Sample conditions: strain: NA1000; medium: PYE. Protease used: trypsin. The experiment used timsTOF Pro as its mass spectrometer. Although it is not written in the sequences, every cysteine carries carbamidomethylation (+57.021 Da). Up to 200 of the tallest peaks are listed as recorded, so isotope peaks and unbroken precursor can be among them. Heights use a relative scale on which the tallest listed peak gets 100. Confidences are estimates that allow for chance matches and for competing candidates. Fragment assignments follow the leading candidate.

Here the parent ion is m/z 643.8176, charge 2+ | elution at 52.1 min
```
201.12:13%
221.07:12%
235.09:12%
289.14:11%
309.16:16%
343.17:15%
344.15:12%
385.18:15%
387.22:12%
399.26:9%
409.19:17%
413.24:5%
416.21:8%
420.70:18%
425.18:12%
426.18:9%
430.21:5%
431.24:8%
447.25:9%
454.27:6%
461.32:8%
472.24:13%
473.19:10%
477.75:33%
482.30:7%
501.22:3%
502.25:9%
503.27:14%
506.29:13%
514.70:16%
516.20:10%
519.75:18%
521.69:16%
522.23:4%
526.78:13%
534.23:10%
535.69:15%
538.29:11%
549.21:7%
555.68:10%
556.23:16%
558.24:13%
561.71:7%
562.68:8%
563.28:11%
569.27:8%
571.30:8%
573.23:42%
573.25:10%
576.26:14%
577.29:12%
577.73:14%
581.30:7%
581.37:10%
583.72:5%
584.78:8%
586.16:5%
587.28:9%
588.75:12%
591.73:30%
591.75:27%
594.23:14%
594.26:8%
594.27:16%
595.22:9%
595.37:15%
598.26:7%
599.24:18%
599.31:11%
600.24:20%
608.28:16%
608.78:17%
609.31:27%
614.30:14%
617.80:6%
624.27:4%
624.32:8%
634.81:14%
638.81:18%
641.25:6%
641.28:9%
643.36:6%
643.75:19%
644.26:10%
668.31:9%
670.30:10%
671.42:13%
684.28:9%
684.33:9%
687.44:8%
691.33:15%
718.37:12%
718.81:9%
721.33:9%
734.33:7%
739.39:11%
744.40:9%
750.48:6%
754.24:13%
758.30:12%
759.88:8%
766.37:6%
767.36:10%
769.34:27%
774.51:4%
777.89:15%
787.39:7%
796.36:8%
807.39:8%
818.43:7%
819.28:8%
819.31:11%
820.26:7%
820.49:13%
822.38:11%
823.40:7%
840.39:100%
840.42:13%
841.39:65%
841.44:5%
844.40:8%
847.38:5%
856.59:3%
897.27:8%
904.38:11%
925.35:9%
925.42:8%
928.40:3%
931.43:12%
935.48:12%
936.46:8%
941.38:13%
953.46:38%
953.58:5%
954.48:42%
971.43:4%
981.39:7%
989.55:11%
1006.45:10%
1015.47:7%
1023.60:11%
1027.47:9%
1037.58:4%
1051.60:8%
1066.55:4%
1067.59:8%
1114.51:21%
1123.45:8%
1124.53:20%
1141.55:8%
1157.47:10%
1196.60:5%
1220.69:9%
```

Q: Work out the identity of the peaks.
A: y2 = 221.07; y4 = 447.25; b6 = 573.23; b7 = 670.30; b8 = 769.34; b9 = 840.39; b10 = 953.46; b11 = 1066.55; b4-H2O = 309.16; b9-H2O = 822.38; b10-H2O = 935.48; prec-H2O++ = 634.81; b9 13C = 841.39

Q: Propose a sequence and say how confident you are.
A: TPAGMDPVALLSD
Probability: 0.99